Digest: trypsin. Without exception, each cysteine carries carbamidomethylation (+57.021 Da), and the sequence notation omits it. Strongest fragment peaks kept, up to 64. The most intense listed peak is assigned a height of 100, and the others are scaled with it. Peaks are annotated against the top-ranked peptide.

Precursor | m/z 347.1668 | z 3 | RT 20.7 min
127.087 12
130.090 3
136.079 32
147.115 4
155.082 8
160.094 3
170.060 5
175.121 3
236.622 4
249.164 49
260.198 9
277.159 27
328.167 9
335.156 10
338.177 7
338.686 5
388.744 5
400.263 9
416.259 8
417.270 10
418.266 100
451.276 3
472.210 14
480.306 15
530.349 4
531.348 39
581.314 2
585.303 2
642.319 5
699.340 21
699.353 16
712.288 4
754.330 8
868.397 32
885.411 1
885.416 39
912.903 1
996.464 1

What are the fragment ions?
a2	127.087
b2	155.082
y1	175.121
y2	335.156
y3	472.210
y4	585.303
y5	642.319
y6	699.340
y7-NH3	868.397
y7	885.416

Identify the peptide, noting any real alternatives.
GPWGGIHCR (confidence 0.99)

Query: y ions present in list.
y1, y2, y3, y4, y5, y6 and y7.

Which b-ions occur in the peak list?
b2.